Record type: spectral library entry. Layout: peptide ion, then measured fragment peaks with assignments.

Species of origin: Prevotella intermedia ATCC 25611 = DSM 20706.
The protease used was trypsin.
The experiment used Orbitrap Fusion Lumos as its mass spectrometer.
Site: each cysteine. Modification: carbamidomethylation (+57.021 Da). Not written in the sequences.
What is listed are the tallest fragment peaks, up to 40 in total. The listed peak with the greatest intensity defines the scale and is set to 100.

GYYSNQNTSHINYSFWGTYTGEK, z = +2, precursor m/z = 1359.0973
129.102	15	y1-H2O
136.076	47	imm(Y)
147.113	20	y1
159.092	16	imm(W)
178.245	39	?
193.097	16	a2
237.123	15	?
333.177	68	y3
423.188	15	internal GTYT
434.224	93	y4
597.289	62	y5
698.335	27	y6
737.347	15	y7-H2O
755.358	100	y7
941.436	65	y8
1067.488	15	?
1088.501	26	y9
1124.477	35	a10
1134.455	20	b10-H2O
1152.472	45	b10
1175.536	42	y10
1237.546	17	?
1265.557	32	b11
1338.598	34	y11
1342.082	17	?
1350.088	15	precursor-H2O++
1350.588	45	precursor-NH3++
1379.598	17	b12
1380.597	20	b12 iso1
1434.633	15	y12-H2O
1435.621	17	y12-NH3
1452.639	51	y12
1542.654	17	b13
1565.726	23	y13
1566.729	32	y13 iso1
1702.773	17	y14
1703.791	26	y14 iso1
1759.744	17	b15-NH3
1776.764	19	b15
1789.814	17	y15
ID confidence: 0.99